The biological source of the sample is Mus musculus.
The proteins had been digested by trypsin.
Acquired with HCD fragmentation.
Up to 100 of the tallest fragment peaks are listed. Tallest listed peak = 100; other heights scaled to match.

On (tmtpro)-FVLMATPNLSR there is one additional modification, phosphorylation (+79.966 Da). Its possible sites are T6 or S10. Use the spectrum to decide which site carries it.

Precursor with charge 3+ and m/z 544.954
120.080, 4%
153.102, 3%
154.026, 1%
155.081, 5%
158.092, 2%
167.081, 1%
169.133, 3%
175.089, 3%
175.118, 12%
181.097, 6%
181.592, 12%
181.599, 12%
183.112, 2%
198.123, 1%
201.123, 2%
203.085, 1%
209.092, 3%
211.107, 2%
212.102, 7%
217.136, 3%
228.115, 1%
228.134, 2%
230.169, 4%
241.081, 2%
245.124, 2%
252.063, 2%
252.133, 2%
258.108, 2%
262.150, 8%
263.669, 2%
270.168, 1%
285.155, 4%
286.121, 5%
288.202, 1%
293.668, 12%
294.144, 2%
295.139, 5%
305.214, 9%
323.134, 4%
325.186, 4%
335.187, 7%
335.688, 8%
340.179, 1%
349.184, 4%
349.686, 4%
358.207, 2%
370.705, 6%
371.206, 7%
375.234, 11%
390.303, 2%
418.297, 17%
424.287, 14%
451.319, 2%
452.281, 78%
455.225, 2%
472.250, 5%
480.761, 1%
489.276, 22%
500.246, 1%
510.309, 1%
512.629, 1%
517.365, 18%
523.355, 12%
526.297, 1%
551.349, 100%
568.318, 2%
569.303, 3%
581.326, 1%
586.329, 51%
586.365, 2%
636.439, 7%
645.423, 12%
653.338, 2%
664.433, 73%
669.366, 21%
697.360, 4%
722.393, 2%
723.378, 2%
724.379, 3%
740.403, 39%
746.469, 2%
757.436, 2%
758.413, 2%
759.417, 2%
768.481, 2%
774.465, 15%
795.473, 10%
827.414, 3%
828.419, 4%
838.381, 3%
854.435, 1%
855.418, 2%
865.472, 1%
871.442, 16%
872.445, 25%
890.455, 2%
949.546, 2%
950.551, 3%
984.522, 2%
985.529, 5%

The modified site is T6, giving (tmtpro)-FVLMAT(ph)PNLSR. There is a fit between y(5)++ at 293.668, y(4) at 489.276 and y(5) at 586.329 and T6, and none between y(5)++ at 293.668, y(4) at 489.276 and y(5) at 586.329 and S10.

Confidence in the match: high
Peaks accounted for: 551.349 b(2) | 452.281 b(1) | 664.433 b(3) | 586.329 y(5) | 740.403 y(7)-H3PO4 | 489.276 y(4) | 669.366 y(6)-H3PO4 | 871.442 y(8)-H3PO4 | 424.287 a(1) | 175.118 y(1) | 293.668 y(5)++ | 523.355 a(2) | 375.234 y(3) | 795.473 b(4) | 305.214 cleaved tag | 262.150 y(2) | 636.439 a(3) | 212.102 internal PN | 335.187 y(6)-H3PO4++ | 370.705 y(7)-H3PO4++ | 472.250 y(4)-NH3 | 285.155 y(5)-NH3++ | 120.080 imm. F | 325.186 internal PNL | 175.089 internal MA-CO | 569.303 y(5)-NH3 | 838.381 y(7) | 245.124 y(2)-NH3 | 984.522 y(9)-H3PO4 | 158.092 y(1)-NH3 | 568.318 y(5)-H2O | 358.207 y(3)-NH3 | 228.134 internal NL | 201.123 internal LS | 949.546 b(6)-H3PO4 | 183.112 internal LS-H2O | 203.085 internal MA